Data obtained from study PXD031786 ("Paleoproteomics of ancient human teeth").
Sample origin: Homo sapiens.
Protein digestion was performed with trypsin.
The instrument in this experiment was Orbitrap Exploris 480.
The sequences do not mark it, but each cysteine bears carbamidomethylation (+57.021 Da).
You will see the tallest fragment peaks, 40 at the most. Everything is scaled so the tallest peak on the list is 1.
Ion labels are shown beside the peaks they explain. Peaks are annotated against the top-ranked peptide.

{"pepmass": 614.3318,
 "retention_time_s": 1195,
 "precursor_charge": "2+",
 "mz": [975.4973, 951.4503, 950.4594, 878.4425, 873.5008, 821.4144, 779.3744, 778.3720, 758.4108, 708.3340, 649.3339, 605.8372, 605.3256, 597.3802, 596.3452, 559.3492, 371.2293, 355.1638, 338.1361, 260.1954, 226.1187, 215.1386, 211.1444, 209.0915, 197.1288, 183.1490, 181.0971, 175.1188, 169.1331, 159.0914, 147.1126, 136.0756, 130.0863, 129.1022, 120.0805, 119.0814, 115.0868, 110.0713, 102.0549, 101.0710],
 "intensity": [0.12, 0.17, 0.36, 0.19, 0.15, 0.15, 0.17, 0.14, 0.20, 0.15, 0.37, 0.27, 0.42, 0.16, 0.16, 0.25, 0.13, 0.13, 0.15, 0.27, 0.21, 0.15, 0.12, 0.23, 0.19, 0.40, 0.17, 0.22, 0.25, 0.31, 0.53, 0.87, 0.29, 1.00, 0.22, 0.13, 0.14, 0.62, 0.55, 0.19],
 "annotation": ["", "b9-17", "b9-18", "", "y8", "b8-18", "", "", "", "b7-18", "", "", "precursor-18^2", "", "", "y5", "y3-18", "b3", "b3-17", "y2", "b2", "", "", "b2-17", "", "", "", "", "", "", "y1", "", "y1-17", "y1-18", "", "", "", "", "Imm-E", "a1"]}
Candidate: QPESNLGIEIK
Estimated confidence: 0.99
Mods: none
Calculated mass: 1226.6507 Da
Error: -1.3 ppm
Matched intensity: 49%
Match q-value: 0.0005
Species: Homo sapiens
Measured neutral mass: 1226.649 Da
Residues whose order the peaks leave open: Q1-P2, S4-L6, G7-E9